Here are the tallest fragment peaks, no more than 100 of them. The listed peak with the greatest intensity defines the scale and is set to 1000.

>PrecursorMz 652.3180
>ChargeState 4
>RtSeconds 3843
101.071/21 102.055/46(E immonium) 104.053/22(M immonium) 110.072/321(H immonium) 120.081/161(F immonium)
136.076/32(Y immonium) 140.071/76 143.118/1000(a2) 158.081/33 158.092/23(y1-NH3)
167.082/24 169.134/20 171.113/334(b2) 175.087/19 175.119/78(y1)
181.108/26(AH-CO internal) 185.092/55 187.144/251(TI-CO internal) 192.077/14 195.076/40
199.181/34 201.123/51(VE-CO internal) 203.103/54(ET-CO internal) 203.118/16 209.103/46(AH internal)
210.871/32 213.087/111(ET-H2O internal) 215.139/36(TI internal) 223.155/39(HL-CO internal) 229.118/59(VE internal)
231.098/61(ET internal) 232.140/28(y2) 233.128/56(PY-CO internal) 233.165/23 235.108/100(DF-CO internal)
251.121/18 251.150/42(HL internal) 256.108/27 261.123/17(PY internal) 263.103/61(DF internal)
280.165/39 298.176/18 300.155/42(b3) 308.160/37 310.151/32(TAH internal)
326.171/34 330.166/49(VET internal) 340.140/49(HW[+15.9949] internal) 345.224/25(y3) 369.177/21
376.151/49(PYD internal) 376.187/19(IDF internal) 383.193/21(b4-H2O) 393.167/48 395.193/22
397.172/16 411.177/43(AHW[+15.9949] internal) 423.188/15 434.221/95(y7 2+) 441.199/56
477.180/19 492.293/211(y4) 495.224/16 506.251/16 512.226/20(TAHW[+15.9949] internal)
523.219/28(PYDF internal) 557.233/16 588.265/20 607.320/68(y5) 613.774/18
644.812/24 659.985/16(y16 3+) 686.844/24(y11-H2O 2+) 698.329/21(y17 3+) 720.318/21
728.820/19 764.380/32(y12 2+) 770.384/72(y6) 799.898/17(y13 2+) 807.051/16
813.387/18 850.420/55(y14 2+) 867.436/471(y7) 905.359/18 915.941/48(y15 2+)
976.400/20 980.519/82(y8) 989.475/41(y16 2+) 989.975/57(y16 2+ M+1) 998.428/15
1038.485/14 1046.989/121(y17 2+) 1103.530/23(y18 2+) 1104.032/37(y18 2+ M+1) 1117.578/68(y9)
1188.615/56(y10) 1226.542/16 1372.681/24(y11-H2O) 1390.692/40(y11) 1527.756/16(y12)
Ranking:
1) AVETIDFMTAHW[+15.9949]AHLPYDFLGR (95%)
PTMs: oxidation on W12
Explained intensity: 83%
Bond coverage: 20 of 21
Protein: GMP synthase [glutamine-hydrolyzing] (guaA, P64295)
Location: 474-495
Species: Escherichia coli

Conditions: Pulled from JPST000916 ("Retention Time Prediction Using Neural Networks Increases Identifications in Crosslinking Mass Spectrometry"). Sample source (organism): Escherichia coli. The protease here was trypsin. The measurements were made on Q Exactive.